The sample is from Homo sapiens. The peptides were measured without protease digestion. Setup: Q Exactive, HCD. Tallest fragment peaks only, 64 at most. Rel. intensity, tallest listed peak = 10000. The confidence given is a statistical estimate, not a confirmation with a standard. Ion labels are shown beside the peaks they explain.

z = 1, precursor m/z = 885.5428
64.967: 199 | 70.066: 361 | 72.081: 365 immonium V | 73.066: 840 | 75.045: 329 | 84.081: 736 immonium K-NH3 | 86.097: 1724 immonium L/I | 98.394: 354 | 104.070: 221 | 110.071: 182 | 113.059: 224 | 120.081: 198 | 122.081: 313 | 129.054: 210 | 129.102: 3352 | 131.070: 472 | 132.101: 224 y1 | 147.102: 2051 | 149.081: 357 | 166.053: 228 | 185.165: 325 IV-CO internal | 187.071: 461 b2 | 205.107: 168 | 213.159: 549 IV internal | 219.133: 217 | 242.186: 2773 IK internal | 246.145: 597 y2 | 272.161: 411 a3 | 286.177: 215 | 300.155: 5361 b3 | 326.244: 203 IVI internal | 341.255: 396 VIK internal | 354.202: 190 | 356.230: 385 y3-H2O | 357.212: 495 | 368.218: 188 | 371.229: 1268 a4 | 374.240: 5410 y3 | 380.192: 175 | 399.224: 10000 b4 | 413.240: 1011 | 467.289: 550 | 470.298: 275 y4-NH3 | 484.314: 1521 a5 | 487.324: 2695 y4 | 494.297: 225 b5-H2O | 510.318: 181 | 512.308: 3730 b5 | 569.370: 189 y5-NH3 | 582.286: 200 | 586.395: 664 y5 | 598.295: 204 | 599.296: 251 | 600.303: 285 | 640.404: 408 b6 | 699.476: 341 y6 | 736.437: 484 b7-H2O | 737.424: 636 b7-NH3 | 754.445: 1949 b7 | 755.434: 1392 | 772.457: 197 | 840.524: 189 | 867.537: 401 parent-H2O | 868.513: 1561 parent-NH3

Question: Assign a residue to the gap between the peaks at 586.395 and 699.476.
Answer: Difference 113.081, in line with leucine or isoleucine (L/I) (residue mass 113.084).

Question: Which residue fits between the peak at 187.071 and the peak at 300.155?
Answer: Measured gap 113.084 versus residue mass 113.084: a match to leucine or isoleucine (L/I).

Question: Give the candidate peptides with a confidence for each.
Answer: GEIVIKNL
Match probability: 0.99
Competing matches: n/a